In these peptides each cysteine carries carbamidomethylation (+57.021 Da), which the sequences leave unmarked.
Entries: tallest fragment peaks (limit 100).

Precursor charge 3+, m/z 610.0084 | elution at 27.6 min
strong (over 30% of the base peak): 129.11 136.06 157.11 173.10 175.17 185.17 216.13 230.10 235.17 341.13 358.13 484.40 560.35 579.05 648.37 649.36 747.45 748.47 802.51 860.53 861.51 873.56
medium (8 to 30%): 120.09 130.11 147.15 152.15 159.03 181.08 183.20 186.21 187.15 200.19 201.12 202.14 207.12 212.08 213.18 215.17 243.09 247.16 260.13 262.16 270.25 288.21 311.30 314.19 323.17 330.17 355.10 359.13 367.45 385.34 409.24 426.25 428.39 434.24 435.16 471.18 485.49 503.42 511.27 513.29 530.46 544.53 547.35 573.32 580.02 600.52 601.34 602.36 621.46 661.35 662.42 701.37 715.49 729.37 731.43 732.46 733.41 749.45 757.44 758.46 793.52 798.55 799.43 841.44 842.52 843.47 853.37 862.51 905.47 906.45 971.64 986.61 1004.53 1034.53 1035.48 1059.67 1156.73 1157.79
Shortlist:
1. EASAQGKPPLDIHVLPR: 99%
PTMs: none
Chemical formula: C81H134N24O24
Error: +1.7 ppm
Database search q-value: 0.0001
From protein: Protein FdhE (fdhE, Q8X8B9)
Protein positions: 83-99
Precursor neutral mass: 1827.003 Da
Residues whose order the peaks leave open: E1-A2, A4-K7, P9-I12, V14-P16
Labelled peaks: y1-H2O (157.11) | a2 (173.10) | y1 (175.17) | b2 (201.12) | a3 (260.13) | b3 (288.21) | b4-H2O (341.13) | y3 or b8^2 (385.34) | y4 (484.40) | y9^2 (530.46) | y10^2 (579.05) | y5 (621.46) | y9 (1059.67) | y10 (1156.73) | y10 iso1 (1157.79)

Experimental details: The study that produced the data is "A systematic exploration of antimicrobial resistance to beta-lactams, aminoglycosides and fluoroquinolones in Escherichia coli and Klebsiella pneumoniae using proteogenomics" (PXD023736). The sample material stems from Escherichia coli. Sample details: material: cell pellet; medium: Mueller-Hinton II broth; time: overnight culture. Proteolysis: trypsin. Tandem mass spectra were obtained on Orbitrap Fusion Lumos by means of HCD fragmentation. Fragment tolerance: 0.5 m/z.